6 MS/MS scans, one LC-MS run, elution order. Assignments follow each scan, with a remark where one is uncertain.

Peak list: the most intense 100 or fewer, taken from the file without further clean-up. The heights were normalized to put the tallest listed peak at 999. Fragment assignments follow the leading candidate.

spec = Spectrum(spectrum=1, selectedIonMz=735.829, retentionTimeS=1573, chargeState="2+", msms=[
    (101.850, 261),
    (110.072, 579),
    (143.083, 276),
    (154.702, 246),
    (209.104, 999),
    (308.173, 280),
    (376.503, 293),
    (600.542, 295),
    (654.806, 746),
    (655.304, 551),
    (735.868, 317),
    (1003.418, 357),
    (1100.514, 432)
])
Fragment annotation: none made
Proposed peptide: none found

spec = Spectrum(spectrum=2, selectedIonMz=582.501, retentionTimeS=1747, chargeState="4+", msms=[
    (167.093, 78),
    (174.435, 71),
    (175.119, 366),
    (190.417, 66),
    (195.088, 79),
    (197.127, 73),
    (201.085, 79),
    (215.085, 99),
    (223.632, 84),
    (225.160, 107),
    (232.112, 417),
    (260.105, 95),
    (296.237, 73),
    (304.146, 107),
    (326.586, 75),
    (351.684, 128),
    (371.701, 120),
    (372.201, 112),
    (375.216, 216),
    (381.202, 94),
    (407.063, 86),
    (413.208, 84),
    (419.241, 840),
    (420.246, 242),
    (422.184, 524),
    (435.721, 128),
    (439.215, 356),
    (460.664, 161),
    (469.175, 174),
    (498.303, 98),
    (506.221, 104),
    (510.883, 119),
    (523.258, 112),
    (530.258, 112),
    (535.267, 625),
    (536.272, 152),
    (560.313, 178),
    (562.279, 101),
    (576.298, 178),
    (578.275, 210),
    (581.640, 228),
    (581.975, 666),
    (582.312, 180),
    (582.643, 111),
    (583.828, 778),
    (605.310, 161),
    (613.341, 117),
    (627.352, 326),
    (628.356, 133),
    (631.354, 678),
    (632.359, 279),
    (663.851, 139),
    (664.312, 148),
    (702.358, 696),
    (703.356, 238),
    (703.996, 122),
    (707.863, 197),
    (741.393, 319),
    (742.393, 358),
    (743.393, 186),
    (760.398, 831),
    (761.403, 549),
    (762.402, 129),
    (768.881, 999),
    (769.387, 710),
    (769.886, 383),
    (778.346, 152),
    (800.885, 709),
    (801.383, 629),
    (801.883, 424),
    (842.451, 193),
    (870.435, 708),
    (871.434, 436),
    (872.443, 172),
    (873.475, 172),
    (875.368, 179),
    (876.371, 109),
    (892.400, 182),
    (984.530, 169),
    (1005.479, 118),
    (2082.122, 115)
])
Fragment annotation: 419.241 is y3, 702.358 is y6, 232.112 is a2, 175.119 is y1, 420.246 is y3 M+1, 703.356 is y6 M+1, 469.175 is b8(2+), 605.310 is y5, 351.684 is y6(2+), 260.105 is b2
Proposed peptide: C(+57.02)VC(+57.02)HGHADVC(+57.02)DAKDPADPFR
ID confidence: 90%
Calculated monoisotopic mass: 2325.9678 Da | Stretches of unproven order: C1-V2, C3-D8, V9-D14, A16-D17, P18-F19

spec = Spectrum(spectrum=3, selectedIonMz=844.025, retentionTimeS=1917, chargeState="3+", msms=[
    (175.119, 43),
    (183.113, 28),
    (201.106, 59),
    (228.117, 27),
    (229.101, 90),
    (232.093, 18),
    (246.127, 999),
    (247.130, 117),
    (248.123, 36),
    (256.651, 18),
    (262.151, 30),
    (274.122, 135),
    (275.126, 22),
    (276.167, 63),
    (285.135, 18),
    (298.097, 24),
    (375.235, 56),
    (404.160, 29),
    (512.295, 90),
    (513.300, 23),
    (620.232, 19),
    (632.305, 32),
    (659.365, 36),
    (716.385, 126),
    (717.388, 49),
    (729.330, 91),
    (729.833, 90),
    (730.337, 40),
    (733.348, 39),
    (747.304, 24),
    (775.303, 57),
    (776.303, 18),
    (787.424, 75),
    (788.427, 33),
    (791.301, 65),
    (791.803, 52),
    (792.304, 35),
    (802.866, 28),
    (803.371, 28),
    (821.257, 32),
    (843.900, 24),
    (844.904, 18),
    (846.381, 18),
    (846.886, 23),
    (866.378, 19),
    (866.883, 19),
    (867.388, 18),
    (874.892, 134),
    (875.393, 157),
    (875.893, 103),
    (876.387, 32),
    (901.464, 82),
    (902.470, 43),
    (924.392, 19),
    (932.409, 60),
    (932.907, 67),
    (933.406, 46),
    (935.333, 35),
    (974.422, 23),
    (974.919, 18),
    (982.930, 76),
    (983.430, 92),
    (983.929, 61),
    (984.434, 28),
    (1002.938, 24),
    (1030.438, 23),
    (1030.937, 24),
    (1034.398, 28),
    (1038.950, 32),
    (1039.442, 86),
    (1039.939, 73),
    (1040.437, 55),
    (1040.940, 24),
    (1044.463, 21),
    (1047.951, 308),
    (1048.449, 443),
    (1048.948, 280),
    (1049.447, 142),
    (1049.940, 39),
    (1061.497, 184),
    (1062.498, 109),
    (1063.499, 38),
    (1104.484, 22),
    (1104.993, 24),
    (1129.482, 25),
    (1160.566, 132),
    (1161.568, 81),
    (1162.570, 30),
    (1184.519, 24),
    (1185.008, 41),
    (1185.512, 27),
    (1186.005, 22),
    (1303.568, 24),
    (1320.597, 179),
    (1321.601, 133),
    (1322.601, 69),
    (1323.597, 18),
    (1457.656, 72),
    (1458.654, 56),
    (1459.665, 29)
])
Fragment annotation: none made
Proposed peptide: none found

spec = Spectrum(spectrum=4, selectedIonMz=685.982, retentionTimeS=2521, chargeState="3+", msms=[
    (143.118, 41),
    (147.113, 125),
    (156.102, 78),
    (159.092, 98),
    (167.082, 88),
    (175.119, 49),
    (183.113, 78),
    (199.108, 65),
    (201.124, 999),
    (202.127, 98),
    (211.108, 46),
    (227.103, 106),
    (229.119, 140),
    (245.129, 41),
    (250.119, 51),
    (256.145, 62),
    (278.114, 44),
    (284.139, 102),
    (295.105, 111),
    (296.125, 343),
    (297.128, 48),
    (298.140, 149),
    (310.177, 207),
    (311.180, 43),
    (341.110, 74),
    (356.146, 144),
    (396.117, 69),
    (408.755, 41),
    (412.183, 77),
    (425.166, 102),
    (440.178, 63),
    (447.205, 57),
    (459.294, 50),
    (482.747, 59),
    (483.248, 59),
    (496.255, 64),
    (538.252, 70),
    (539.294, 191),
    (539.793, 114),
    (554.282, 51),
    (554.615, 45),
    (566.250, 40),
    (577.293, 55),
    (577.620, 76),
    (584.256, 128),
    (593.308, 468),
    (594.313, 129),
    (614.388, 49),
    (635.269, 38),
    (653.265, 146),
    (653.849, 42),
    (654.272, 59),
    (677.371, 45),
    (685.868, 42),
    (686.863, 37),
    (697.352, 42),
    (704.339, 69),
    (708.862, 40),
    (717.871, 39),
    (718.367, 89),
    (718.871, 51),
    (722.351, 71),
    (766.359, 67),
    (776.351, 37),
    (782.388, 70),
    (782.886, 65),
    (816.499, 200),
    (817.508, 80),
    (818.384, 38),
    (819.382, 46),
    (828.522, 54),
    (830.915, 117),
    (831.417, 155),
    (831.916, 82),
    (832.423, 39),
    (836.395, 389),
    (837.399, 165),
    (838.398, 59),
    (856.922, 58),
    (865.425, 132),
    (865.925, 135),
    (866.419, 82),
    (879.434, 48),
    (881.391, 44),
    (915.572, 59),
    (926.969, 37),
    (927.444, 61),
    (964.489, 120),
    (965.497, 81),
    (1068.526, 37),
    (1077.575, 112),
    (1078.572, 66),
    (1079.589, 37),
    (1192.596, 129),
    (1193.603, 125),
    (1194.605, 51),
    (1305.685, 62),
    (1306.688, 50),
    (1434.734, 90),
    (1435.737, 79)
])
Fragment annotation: none made
Proposed peptide: unassigned

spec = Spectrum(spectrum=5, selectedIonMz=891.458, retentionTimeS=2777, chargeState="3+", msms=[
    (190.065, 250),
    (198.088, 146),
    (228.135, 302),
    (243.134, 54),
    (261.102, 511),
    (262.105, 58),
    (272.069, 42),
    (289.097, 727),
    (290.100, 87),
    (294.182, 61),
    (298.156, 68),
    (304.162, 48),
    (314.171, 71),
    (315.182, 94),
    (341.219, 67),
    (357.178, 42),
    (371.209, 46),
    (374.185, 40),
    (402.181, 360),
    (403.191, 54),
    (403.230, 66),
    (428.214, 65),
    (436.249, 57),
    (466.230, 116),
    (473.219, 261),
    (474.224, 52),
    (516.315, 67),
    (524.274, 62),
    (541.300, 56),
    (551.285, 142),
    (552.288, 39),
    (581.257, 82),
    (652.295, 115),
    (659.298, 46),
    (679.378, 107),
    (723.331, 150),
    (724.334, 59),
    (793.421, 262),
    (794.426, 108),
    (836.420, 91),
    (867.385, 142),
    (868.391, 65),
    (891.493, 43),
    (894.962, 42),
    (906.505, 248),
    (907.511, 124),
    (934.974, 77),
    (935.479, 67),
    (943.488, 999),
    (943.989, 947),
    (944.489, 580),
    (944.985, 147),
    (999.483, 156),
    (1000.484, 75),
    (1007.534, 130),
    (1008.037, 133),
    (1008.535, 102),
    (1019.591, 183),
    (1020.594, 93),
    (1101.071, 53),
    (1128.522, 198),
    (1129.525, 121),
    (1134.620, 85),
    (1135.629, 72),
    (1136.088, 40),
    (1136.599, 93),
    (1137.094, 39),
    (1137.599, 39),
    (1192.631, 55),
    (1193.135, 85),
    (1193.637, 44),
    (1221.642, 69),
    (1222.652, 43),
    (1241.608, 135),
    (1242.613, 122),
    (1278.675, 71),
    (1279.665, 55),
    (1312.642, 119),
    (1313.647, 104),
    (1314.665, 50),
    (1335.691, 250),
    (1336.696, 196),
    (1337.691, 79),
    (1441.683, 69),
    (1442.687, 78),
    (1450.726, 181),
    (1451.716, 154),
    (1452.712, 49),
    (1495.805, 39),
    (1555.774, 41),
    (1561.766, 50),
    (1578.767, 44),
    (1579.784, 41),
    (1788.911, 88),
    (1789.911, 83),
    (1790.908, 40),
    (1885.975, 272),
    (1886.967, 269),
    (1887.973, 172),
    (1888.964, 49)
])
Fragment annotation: none made
Proposed peptide: no peptide assigned

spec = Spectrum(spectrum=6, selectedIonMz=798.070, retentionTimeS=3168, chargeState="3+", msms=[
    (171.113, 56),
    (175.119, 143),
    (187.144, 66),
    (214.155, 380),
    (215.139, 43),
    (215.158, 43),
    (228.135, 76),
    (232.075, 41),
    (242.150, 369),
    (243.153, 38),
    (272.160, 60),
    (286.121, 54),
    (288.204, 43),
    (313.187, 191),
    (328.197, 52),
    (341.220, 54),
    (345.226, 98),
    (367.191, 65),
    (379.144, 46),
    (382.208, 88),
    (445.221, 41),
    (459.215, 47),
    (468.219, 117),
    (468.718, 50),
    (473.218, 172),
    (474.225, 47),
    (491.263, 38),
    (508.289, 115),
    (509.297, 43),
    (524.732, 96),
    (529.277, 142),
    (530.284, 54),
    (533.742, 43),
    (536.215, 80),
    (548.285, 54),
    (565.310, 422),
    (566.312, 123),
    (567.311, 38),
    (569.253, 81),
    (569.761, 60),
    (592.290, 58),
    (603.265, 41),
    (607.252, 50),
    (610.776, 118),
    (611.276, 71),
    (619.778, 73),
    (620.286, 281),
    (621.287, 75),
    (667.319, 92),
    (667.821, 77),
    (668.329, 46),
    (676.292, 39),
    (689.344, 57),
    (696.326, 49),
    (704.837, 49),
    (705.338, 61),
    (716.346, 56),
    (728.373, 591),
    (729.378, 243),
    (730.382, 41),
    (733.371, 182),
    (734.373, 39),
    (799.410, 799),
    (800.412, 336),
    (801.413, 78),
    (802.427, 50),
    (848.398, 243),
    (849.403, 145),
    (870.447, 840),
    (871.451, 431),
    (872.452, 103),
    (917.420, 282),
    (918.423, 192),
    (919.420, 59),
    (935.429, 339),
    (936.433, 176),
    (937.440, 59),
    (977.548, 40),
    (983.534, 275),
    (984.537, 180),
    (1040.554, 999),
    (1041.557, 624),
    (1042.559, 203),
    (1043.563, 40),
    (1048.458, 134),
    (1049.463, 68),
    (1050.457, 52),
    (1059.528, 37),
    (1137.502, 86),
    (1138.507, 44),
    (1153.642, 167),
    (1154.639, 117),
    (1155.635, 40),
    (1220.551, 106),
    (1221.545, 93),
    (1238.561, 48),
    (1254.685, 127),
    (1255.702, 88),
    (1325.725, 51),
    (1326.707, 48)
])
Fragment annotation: none made
Proposed peptide: unknown

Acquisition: The biological material was derived from Sus scrofa domesticus. The sample: material: decellularized heart extracellular matrix hydrogel. Digestion of the proteins employed trypsin. Acquisition: HCD on Q Exactive HF.